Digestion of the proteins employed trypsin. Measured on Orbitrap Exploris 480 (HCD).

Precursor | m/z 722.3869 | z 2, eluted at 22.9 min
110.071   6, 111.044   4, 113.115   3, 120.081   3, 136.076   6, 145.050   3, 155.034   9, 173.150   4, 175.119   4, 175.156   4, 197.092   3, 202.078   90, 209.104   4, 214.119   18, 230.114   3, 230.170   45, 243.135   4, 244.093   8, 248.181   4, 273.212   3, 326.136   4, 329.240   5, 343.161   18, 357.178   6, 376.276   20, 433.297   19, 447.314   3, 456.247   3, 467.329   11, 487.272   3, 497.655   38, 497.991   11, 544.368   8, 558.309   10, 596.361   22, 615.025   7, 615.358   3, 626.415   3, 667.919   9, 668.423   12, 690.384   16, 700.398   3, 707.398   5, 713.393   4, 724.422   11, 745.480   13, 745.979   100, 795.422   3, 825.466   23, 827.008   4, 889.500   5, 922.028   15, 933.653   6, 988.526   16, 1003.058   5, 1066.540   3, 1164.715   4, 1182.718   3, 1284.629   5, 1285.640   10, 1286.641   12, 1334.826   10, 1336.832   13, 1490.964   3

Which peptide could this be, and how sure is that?
VNELYTQYGK(+229.16)
Estimated probability: 0.99

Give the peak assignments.
136.08 [Imm-Y], 197.09 [b2-NH3], 214.12 [b2], 230.17 [whole tag], 326.14 [b3-NH3], 343.16 [b3], 357.18 [NEL internal], 376.28 [y1], 433.30 [y2], 456.25 [b4], 596.36 [y3], 707.40 [y4-NH3], 724.42 [y4], 825.47 [y5], 988.53 [y6]

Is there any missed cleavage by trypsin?
No missed cleavages.

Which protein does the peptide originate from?
DUF3828 domain-containing protein (EU348_02710, A0A411DIC4, Chryseobacterium indologenes), residues 36 to 45.